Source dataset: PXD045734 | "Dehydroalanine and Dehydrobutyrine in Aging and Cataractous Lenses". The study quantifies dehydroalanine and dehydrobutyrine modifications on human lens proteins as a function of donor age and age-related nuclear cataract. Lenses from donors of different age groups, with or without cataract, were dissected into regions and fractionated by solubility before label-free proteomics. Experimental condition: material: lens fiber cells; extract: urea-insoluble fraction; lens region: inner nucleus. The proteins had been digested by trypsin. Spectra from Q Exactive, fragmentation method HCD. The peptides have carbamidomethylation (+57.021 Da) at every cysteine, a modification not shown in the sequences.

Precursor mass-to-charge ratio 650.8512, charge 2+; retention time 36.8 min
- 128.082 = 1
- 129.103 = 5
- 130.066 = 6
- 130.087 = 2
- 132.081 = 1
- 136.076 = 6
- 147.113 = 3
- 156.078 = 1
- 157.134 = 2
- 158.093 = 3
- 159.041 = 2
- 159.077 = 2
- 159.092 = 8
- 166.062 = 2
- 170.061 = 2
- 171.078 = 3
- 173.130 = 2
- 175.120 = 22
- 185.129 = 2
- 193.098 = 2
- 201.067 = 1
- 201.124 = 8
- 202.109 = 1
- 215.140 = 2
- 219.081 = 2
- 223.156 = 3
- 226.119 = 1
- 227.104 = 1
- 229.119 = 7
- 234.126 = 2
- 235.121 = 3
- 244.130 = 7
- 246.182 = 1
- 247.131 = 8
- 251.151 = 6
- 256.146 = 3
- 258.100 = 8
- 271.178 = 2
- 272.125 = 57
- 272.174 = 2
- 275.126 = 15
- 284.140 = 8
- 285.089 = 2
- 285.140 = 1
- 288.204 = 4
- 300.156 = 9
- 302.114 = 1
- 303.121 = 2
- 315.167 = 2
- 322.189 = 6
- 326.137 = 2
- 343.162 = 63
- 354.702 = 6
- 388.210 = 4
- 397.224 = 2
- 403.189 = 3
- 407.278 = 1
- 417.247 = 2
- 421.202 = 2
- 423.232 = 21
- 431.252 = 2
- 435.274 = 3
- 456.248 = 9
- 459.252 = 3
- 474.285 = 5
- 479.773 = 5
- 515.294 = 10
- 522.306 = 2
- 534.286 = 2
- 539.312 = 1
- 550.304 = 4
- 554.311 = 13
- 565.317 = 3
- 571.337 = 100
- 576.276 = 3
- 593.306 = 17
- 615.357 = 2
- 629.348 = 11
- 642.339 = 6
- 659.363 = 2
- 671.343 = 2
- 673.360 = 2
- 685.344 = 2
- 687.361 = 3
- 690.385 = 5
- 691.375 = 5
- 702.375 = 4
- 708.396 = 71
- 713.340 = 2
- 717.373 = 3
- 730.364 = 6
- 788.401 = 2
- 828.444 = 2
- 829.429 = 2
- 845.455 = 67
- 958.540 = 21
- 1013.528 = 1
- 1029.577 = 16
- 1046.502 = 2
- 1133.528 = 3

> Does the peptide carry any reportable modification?
Yes. Modification list: carbamylation on the N-terminus.

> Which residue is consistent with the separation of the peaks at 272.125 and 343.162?
The spacing of 71.037 matches alanine (A), whose residue mass is 71.037.

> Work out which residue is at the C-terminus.
Arginine [R].

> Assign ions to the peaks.
y1 +R (175.12), y2 +I (288.20), y3 +W (474.29), y4 +P (571.34), y5 +H (708.40), y5(2+) (354.70), y6 +H (845.46), y6(2+) (423.23), y7 +I (958.54), y7(2+) (479.77), y8 +A (1029.58), y8(2+) (515.29), b1 +[Carbamyl]-D (159.04), b2 +I (272.13), b3 +A (343.16), b4 +I (456.25), b5 +H (593.31), b6 +H (730.36), y1-17 (158.09), y2-17 (271.18), y4-17 (554.31), y5-17 (691.38), a2 (244.13), a3 (315.17), a6 (702.38), precursor-17(2+) (642.34), IA-28 internal (157.13), IA internal (185.13), IH-28 internal (223.16), HP internal (235.12), HH-28 internal (247.13), IH internal (251.15), PW-28 internal (256.15), HH internal (275.13), PW internal (284.14), AIH internal (322.19), IHH internal (388.21), PWI internal (397.22), HPW internal (421.20), IAIH internal (435.27), AIHH internal (459.25), HPWI internal (534.29), Imm-W (159.09)

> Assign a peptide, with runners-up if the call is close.
[Carbamyl]-DIAIHHPWIR 90%

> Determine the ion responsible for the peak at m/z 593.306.
m/z 593.306 corresponds to b5, i.e. the first 5 residues (DIAIH), charge 1+.